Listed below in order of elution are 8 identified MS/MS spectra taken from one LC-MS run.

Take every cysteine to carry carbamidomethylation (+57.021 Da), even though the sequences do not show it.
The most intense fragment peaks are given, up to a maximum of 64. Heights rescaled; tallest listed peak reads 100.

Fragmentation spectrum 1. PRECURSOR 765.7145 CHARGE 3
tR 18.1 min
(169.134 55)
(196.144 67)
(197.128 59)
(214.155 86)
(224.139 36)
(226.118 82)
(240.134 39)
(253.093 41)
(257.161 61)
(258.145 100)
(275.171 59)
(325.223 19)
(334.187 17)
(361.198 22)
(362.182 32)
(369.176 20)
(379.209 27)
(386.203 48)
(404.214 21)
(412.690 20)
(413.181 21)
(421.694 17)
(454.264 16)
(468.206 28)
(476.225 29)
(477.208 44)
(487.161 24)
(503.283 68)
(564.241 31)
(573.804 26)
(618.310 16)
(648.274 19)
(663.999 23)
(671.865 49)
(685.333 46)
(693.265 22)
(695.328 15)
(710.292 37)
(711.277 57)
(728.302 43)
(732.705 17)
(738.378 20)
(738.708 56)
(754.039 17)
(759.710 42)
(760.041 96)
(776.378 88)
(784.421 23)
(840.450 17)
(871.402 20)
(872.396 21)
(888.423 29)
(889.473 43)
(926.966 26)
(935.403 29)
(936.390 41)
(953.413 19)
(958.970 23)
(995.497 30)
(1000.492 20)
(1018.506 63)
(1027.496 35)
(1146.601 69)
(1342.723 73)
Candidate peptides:
* QIHDSM(+15.99)PQPVKELGTDVEQK (confidence 99%)
PTMs: oxidation on M6
Molecular formula: C97H159N27O35S
Peak labels: [(169.134, "int PV-CO"), (197.128, "int PV"), (214.155, "a2"), (224.139, "b2-H2O"), (226.118, "int PQ"), (253.093, "int HD"), (257.161, "y2-H2O"), (258.145, "y2-NH3"), (275.171, "y2"), (325.223, "int PVK"), (361.198, "b3-H2O"), (362.182, "b3-NH3"), (379.209, "b3"), (386.203, "y3-H2O"), (404.214, "y3"), (413.181, "b7^2"), (454.264, "int PVKE"), (468.206, "b8-H2O^2"), (476.225, "b4-H2O"), (477.208, "b8^2"), (487.161, "int HDSM(+15.99)"), (503.283, "y4"), (564.241, "b5-NH3"), (573.804, "y10^2"), (618.310, "y5"), (671.865, "y12^2"), (685.333, "y18^3"), (695.328, "b12-NH3^2"), (710.292, "b6-H2O"), (711.277, "b6-NH3"), (728.302, "b6"), (759.710, "prec-H2O^3"), (760.041, "prec-NH3^3"), (776.378, "y7"), (784.421, "y14^2"), (888.423, "b16-NH3^2"), (926.966, "y17-CH4SO^2"), (935.403, "b8-H2O"), (936.390, "b8-NH3"), (953.413, "b8"), (958.970, "y17^2"), (995.497, "y18-CH4SO^2"), (1000.492, "y9-H2O"), (1018.506, "y9"), (1027.496, "y18^2"), (1146.601, "y10"), (1342.723, "y12")]

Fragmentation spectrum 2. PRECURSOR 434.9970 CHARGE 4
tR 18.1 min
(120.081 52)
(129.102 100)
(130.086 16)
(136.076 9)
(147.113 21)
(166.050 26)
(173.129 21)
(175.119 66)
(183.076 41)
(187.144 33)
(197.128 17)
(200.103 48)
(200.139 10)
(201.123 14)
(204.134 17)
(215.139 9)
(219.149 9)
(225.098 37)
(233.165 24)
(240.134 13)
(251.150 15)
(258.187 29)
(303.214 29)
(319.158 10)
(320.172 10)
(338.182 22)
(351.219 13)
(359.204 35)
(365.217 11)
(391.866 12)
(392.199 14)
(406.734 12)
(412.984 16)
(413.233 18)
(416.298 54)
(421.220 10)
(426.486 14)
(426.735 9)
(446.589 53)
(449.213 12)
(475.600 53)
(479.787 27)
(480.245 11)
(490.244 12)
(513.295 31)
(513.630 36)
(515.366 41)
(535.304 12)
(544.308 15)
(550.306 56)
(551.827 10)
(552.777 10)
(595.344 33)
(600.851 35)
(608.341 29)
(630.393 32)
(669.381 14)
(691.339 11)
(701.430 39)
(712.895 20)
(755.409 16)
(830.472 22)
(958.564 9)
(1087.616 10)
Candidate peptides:
* AQISHLEKEADVLKR (confidence 99%)
PTMs: none
Molecular formula: C75H129N23O24
Peak labels: [(173.129, "int IS-CO"), (175.119, "y1"), (183.076, "b2-NH3"), (200.103, "b2"), (200.139, "y3-NH3^2"), (201.123, "int IS"), (225.098, "int SH"), (251.150, "int HL"), (258.187, "y4^2"), (303.214, "y2"), (320.172, "int ISH-H2O"), (338.182, "int ISH"), (351.219, "y6^2"), (406.734, "y7-H2O^2"), (416.298, "y3"), (446.589, "y11^3"), (475.600, "y12^3"), (479.787, "y8^2"), (513.295, "y13^3"), (513.630, "y13^3 M+1"), (515.366, "y4"), (535.304, "y9-H2O^2"), (544.308, "y9^2"), (600.851, "y10^2"), (630.393, "y5"), (669.381, "y11^2"), (701.430, "y6"), (712.895, "y12^2"), (830.472, "y7"), (958.564, "y8"), (1087.616, "y9")]
Probable second peptide in the scan: LFKDFAK (2+), giving y1 147.113, y3 365.217, y4 480.245, y5 608.341, y6 755.409

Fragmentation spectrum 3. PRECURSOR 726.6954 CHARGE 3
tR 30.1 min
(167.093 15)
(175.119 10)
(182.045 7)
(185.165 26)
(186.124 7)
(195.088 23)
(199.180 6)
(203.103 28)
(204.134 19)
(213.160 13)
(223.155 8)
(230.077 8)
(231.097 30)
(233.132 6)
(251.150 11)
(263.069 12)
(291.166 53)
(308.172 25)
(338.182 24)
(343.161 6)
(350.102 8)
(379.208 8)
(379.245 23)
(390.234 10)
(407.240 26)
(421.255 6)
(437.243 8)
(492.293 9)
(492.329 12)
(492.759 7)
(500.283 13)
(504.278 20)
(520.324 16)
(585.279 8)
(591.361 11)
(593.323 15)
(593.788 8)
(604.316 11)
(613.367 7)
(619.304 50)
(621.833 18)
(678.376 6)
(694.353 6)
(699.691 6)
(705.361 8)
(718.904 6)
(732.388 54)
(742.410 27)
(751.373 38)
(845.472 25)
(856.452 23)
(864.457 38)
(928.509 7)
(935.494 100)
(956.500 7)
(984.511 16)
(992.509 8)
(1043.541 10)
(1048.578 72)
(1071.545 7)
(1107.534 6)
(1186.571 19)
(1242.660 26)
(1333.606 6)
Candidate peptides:
* TELRLENQSDM(+15.99)LIDNVSGK (confidence 99%)
PTMs: oxidation on M11
Molecular formula: C89H152N26O35S
Peak labels: [(186.124, "y2-H2O"), (203.103, "a2"), (204.134, "y2"), (231.097, "b2"), (291.166, "y3"), (343.161, "int IDN"), (350.102, "int SDM(+15.99)"), (390.234, "y4"), (492.759, "b8^2"), (500.283, "b4"), (504.278, "y5"), (585.279, "b10-NH3^2"), (593.788, "b10^2"), (613.367, "b5"), (619.304, "y6"), (705.361, "prec-CH4SO^3"), (732.388, "y7"), (742.410, "b6"), (845.472, "y8"), (856.452, "b7"), (928.509, "y9-CH4SO"), (984.511, "b8"), (992.509, "y9"), (1043.541, "a9"), (1071.545, "b9"), (1107.534, "y10"), (1186.571, "b10"), (1333.606, "b11")]

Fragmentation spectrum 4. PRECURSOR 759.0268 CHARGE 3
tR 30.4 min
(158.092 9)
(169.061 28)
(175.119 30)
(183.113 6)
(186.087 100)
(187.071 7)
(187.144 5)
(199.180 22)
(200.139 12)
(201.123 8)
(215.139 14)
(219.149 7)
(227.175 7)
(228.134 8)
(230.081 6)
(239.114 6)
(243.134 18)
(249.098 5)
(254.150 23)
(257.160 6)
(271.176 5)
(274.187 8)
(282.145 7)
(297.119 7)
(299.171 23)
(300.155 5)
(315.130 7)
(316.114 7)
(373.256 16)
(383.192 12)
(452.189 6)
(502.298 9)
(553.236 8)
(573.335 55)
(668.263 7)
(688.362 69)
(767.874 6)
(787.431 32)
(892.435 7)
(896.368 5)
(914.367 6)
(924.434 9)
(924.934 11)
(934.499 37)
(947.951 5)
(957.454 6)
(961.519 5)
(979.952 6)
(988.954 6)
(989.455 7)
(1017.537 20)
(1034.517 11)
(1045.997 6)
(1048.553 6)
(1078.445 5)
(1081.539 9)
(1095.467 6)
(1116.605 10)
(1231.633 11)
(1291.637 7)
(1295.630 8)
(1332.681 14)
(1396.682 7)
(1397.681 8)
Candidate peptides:
* ANLEGEQHTDVM(+15.99)FVDAEVVR (confidence 99%)
PTMs: oxidation on M12
Molecular formula: C96H151N27O35S
Peak labels: [(158.092, "a2"), (169.061, "b2-NH3"), (175.119, "y1"), (186.087, "b2"), (187.071, "int EG"), (200.139, "int NL-CO"), (215.139, "int LE-CO"), (228.134, "int NL"), (239.114, "int HT"), (243.134, "int LE"), (257.160, "y2-NH3"), (271.176, "a3"), (274.187, "y2"), (282.145, "b3-NH3"), (297.119, "int GEQ-H2O"), (299.171, "b3"), (300.155, "int LEG"), (315.130, "int GEQ"), (316.114, "int EGE"), (373.256, "y3"), (452.189, "int GEQH"), (502.298, "y4"), (573.335, "y5"), (688.362, "y6"), (787.431, "y7"), (892.435, "y16-CH4SO^2"), (924.434, "y16^2"), (924.934, "y16^2 M+1"), (934.499, "y8"), (979.952, "y17-H2O^2"), (988.954, "y17^2"), (989.455, "y17^2 M+1"), (1017.537, "y9-CH4SO"), (1078.445, "b10-NH3"), (1081.539, "y9"), (1095.467, "b10"), (1116.605, "y10-CH4SO"), (1231.633, "y11-CH4SO"), (1295.630, "y11"), (1332.681, "y12-CH4SO"), (1396.682, "y12"), (1397.681, "y12 M+1")]

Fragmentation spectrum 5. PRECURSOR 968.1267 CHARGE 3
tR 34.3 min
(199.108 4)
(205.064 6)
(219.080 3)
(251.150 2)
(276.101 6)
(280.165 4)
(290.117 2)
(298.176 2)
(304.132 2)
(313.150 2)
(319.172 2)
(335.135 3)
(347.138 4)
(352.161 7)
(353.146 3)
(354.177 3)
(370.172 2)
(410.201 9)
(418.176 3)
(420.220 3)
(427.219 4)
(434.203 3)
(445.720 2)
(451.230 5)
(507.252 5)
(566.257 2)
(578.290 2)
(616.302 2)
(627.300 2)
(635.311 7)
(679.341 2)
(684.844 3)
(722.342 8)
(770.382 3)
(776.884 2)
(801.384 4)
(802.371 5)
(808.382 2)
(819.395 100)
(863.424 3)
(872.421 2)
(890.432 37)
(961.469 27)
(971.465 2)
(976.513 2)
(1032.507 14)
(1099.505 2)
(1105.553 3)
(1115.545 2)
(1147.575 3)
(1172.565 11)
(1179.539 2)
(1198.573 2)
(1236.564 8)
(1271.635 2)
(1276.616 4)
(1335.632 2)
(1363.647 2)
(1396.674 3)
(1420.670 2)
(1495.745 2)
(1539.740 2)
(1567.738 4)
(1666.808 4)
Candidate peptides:
* GNPTVEAEVHLESGFVGM(+15.99)AAAPSGASTGSR (confidence 99%)
PTMs: oxidation on M18
Molecular formula: C121H192N36O45S
Peak labels: [(199.108, "int PT"), (205.064, "int GM(+15.99)"), (219.080, "int M(+15.99)A"), (251.150, "int HL"), (276.101, "int GM(+15.99)A"), (280.165, "int PTV-H2O"), (290.117, "int M(+15.99)AA"), (298.176, "int PTV"), (304.132, "int VGM(+15.99)"), (313.150, "int NPT"), (319.172, "y3"), (347.138, "int GM(+15.99)AA"), (352.161, "b4-H2O"), (353.146, "b4-NH3"), (370.172, "b4"), (410.201, "y9^2"), (420.220, "y4"), (427.219, "int PTVE"), (445.720, "y10^2"), (451.230, "b5-H2O"), (507.252, "y5"), (578.290, "y6"), (627.300, "int PTVEAE"), (635.311, "y7"), (722.342, "y8"), (801.384, "y9-H2O"), (802.371, "y9-NH3"), (819.395, "y9"), (872.421, "y10-H2O"), (890.432, "y10"), (961.469, "y11"), (1032.507, "y12"), (1115.545, "y13-CH4SO"), (1147.575, "b11"), (1172.565, "y14-CH4SO"), (1179.539, "y13"), (1198.573, "b25^2"), (1236.564, "y14"), (1271.635, "y15-CH4SO"), (1276.616, "b12"), (1335.632, "y15"), (1363.647, "b13"), (1420.670, "b14"), (1539.740, "a15"), (1567.738, "b15"), (1666.808, "b16")]

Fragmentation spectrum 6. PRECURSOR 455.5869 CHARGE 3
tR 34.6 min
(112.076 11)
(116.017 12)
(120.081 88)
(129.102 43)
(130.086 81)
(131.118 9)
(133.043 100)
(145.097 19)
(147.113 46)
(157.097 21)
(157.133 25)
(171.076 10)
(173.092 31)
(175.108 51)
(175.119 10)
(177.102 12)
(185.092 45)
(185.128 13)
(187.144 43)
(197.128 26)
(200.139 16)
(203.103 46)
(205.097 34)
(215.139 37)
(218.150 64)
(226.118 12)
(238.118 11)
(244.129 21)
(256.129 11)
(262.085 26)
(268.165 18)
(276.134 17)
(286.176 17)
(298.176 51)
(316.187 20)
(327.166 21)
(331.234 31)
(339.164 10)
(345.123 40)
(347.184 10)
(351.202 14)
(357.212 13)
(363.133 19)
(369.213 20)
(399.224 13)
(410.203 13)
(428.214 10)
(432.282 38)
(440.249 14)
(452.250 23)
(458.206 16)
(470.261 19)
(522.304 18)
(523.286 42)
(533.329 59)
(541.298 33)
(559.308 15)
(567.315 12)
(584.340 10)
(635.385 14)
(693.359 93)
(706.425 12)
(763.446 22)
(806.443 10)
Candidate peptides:
* TTLTAAICTTLAK (confidence 99%)
PTMs: only the fixed ones
Molecular formula: C58H105N15O20S
Peak labels: [(129.102, "y1-H2O"), (130.086, "y1-NH3"), (133.043, "C(cam) immonium"), (145.097, "int TA-CO"), (147.113, "y1"), (157.133, "int AI-CO"), (173.092, "int TA"), (175.108, "a2"), (185.092, "b2-H2O"), (185.128, "int AI"), (187.144, "int TL-CO"), (197.128, "int TL-H2O"), (200.139, "y2-H2O"), (203.103, "b2"), (215.139, "int TL"), (218.150, "y2"), (226.118, "int TAA-H2O"), (244.129, "int TAA"), (262.085, "int CT"), (268.165, "int LTA-H2O"), (286.176, "int LTA"), (298.176, "b3-H2O"), (316.187, "b3"), (331.234, "y3"), (345.123, "int CTT-H2O"), (347.184, "y6^2"), (357.212, "int LTAA"), (363.133, "int CTT"), (399.224, "b4-H2O"), (432.282, "y4"), (470.261, "b5-H2O"), (533.329, "y5"), (541.298, "b6-H2O"), (559.308, "b6"), (693.359, "y6"), (806.443, "y7")]

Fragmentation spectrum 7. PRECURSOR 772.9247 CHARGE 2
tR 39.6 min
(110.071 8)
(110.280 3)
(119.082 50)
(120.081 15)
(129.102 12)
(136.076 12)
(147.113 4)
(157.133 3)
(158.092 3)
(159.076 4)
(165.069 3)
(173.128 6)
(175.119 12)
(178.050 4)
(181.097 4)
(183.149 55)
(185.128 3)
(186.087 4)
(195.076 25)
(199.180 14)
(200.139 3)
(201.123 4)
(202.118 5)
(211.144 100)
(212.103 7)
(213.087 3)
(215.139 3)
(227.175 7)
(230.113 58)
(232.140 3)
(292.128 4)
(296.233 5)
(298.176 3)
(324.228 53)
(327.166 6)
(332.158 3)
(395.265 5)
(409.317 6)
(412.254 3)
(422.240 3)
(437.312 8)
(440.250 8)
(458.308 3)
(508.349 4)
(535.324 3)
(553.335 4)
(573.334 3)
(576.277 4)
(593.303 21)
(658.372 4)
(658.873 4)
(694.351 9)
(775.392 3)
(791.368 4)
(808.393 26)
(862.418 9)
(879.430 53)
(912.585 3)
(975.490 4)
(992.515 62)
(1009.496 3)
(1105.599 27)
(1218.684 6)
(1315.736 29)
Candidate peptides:
* TQPLIIANTPFSSR (confidence 99%)
PTMs: none
Molecular formula: C69H113N19O21
Peak labels: [(120.081, "F immonium"), (157.133, "int IA-CO"), (158.092, "y1-NH3"), (175.119, "y1"), (183.149, "int PL-CO"), (185.128, "int IA"), (186.087, "int AN"), (199.180, "int LI-CO"), (202.118, "a2"), (211.144, "int PL"), (212.103, "b2-H2O"), (213.087, "b2-NH3"), (227.175, "int LI"), (230.113, "b2"), (324.228, "int PLI"), (327.166, "b3"), (332.158, "y3-NH3"), (412.254, "a4"), (422.240, "b4-H2O"), (437.312, "int PLII"), (440.250, "b4"), (508.349, "int PLIIA"), (535.324, "b5-H2O"), (553.335, "b5"), (576.277, "y5-NH3"), (593.303, "y5"), (658.372, "y12^2"), (658.873, "y12^2 M+1"), (694.351, "y6"), (791.368, "y7-NH3"), (808.393, "y7"), (879.430, "y8"), (975.490, "y9-NH3"), (992.515, "y9"), (1105.599, "y10"), (1218.684, "y11"), (1315.736, "y12")]

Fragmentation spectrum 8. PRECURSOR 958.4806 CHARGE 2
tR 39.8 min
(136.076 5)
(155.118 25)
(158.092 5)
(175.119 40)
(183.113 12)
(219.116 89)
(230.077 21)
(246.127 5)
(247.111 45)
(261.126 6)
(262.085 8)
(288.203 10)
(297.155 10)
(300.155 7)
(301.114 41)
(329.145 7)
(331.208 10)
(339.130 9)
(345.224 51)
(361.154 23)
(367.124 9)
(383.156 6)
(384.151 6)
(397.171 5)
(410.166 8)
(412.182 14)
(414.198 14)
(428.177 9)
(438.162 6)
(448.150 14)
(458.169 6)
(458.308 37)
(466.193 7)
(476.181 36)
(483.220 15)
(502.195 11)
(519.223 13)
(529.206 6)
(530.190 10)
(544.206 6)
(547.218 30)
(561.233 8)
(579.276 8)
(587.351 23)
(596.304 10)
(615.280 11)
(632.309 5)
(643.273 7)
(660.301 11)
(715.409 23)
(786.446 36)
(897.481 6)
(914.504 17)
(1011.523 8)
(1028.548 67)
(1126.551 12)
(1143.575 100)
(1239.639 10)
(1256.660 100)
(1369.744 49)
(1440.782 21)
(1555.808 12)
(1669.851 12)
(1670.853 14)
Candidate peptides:
* M(+15.99)VNDALLDNQAQELGLR (confidence 99%)
PTMs: oxidation on M1
Molecular formula: C79H134N24O29S
Peak labels: [(158.092, "y1-NH3"), (175.119, "y1"), (183.113, "b2-CH4SO"), (219.116, "a2"), (230.077, "int ND"), (247.111, "b2"), (288.203, "y2"), (297.155, "b3-CH4SO"), (300.155, "int DAL"), (301.114, "int NDA"), (329.145, "int VND"), (345.224, "y3"), (361.154, "b3"), (412.182, "b4-CH4SO"), (414.198, "int NDAL"), (458.169, "b4-H2O"), (458.308, "y4"), (476.181, "b4"), (483.220, "b5-CH4SO"), (519.223, "a5"), (529.206, "b5-H2O"), (530.190, "b5-NH3"), (547.218, "b5"), (587.351, "y5"), (596.304, "b6-CH4SO"), (632.309, "a6"), (643.273, "b6-NH3"), (660.301, "b6"), (715.409, "y6"), (786.446, "y7"), (897.481, "y8-NH3"), (914.504, "y8"), (1011.523, "y9-NH3"), (1028.548, "y9"), (1126.551, "y10-NH3"), (1143.575, "y10"), (1239.639, "y11-NH3"), (1256.660, "y11"), (1369.744, "y12"), (1440.782, "y13"), (1555.808, "y14"), (1669.851, "y15"), (1670.853, "y15 M+1")]

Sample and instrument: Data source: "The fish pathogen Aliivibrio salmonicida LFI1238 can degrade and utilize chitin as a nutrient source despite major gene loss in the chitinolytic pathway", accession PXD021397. The sample was sourced from Aliivibrio salmonicida LFI1238. Conditions of this sample: strain: LFI1238; medium: minimal medium with 1% beta-chitin as sole carbon source; time: mid-exponential phase. Enzyme: trypsin. Instrument and fragmentation method: Q Exactive, HCD.